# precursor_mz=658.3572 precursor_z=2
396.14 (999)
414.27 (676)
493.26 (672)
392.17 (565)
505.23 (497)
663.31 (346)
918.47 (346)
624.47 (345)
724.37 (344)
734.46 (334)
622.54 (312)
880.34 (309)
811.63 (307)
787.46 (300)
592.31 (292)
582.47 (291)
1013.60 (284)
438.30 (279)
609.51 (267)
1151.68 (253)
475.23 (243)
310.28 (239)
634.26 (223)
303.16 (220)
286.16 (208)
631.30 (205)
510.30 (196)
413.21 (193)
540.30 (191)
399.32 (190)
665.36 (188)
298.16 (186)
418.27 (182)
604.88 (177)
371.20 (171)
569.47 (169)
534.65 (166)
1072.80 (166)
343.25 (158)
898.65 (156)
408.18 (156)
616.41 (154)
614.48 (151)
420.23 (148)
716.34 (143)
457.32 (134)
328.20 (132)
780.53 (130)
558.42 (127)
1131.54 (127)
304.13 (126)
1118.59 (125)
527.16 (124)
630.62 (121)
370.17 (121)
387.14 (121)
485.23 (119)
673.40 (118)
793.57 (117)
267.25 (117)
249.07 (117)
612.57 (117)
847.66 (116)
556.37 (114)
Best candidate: GGIAVALAASSDQR, almost certain
Elemental formula: C54H94N18O20; Error: +8.1 ppm; Intensity explained: 28%; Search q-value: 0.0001; Precursor neutral mass: 1314.700 Da; Order not shown by the fragments: G1-V5, A6-L7, Q13-R14
Marked peaks:
396.14 (999) = unassigned
414.27 (676) = unassigned
493.26 (672) = unassigned
392.17 (565) = unassigned
505.23 (497) = y4
663.31 (346) = y6
918.47 (346) = y9
624.47 (345) = unassigned
724.37 (344) = b9
734.46 (334) = y7
622.54 (312) = unassigned
880.34 (309) = unassigned
811.63 (307) = b10
787.46 (300) = unassigned
592.31 (292) = y5
582.47 (291) = b7
1013.60 (284) = b12
438.30 (279) = unassigned
609.51 (267) = unassigned
1151.68 (253) = unassigned
475.23 (243) = unassigned
310.28 (239) = unassigned
634.26 (223) = unassigned
303.16 (220) = y2
286.16 (208) = y2-NH3
631.30 (205) = unassigned
510.30 (196) = unassigned
413.21 (193) = unassigned
540.30 (191) = unassigned
399.32 (190) = unassigned
665.36 (188) = unassigned
298.16 (186) = unassigned
418.27 (182) = y3
604.88 (177) = unassigned
371.20 (171) = unassigned
569.47 (169) = unassigned
534.65 (166) = unassigned
1072.80 (166) = unassigned
343.25 (158) = unassigned
898.65 (156) = b11
408.18 (156) = unassigned
616.41 (154) = unassigned
614.48 (151) = unassigned
420.23 (148) = unassigned
716.34 (143) = y7-H2O
457.32 (134) = unassigned
328.20 (132) = unassigned
780.53 (130) = unassigned
558.42 (127) = unassigned
1131.54 (127) = unassigned
304.13 (126) = unassigned
1118.59 (125) = unassigned
527.16 (124) = unassigned
630.62 (121) = unassigned
370.17 (121) = a5
387.14 (121) = unassigned
485.23 (119) = unassigned
673.40 (118) = unassigned
793.57 (117) = b10-H2O
267.25 (117) = unassigned
249.07 (117) = unassigned
612.57 (117) = unassigned
847.66 (116) = unassigned
556.37 (114) = unassigned

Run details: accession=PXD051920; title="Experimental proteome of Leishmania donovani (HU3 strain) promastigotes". The sample analysed here came from Leishmania donovani. Recorded for this sample: strain: HU3; material: promastigote cells; time: mid-logarithmic growth phase; medium: RPMI with 10% fetal bovine serum and hemin. Digestion enzyme: trypsin. The measurements were made on LTQ Orbitrap Velos. Fragment m/z values are accurate only to about 0.5.